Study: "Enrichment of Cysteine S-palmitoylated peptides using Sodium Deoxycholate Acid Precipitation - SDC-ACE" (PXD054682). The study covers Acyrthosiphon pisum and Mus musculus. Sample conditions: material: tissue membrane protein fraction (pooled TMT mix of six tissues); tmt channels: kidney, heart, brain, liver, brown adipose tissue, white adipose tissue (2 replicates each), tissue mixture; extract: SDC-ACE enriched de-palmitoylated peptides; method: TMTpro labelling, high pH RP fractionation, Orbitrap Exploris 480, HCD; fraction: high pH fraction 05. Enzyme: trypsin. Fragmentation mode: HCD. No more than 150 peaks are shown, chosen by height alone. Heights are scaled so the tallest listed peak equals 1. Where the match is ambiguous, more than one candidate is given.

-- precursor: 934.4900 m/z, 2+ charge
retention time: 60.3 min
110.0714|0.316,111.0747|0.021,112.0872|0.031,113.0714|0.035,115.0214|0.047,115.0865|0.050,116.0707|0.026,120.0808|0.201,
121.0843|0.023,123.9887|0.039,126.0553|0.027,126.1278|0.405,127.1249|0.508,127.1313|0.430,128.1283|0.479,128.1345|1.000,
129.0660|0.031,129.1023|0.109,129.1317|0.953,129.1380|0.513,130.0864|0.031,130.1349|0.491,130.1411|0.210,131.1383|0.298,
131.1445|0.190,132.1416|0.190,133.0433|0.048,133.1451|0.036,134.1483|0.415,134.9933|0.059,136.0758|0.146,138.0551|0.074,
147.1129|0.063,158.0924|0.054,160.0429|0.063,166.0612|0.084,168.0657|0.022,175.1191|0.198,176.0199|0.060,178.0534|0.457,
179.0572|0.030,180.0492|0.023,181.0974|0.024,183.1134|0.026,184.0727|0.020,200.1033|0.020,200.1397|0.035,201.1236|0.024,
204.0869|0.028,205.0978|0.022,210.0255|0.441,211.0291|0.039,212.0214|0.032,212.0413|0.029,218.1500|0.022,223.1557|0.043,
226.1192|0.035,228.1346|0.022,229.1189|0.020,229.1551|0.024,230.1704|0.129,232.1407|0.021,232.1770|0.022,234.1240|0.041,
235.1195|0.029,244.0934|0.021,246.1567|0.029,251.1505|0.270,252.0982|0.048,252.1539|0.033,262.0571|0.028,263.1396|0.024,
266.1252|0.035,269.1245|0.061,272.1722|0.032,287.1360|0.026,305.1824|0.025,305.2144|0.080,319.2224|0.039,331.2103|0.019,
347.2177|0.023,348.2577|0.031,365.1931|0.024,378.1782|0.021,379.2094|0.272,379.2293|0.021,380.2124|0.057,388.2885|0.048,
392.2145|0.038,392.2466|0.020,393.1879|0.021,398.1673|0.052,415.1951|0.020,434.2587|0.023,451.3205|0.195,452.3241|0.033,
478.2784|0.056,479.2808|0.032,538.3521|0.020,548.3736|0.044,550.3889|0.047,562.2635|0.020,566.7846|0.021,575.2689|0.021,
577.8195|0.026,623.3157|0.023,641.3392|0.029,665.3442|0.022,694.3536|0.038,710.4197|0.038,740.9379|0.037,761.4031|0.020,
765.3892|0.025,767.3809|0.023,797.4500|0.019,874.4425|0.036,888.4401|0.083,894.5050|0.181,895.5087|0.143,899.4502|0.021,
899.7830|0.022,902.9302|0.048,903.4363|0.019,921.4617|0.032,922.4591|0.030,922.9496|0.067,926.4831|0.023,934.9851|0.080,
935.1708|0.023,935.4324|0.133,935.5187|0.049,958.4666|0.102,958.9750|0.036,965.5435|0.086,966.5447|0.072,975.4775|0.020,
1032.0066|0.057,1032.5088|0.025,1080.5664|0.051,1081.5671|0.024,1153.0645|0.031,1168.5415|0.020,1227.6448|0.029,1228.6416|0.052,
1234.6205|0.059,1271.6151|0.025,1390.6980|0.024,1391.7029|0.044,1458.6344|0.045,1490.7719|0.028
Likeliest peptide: LHQVYFDAPSC[Carbamidomethyl]VK[TMTpro], 99%
PTMs: carbamidomethylation on C11 and a TMTpro tag on K13 | Chemical formula: C79[13C]7H131N19[15N]2O23S | Error: +1.7 ppm | Bonds covered: 11 of 12 | From protein: Synaptophysin (Syp, Q62277) | Residues: 77-89 | Protein's organism: Mus musculus | Neutral mass: 1866.965 Da
Assignments: immonium H 110.07, immonium H isotope 111.07, immonium F 120.08, immonium F isotope 121.08, tag reporter 126.13, tag reporter 127.12, tag reporter 127.13, tag reporter 128.13, tag reporter 128.13, tag reporter 129.13, tag reporter 129.14, tag reporter 130.13, tag reporter 130.14, tag reporter 131.14, tag reporter 131.14, tag reporter 132.14, immonium C(cam) 133.04, tag reporter 133.15, tag reporter 134.15, immonium Y 136.08, a_2 223.16, b_2 251.15, b_2 isotope 252.15, cleaved tag 305.21, internal HQV 365.19, b_3 379.21, b_3 isotope 380.21, y_1 451.32, y_1 isotope 452.32, b_4 478.28, b_4 isotope 479.28, y_2 550.39, b_5 641.34, y_3 710.42, y_4 797.45, y_5 894.51, y_5 isotope 895.51, y_6 965.54, y_6 isotope 966.54, y_7 1080.57, y_7 isotope 1081.57, y_8 1227.64, y_9 1390.70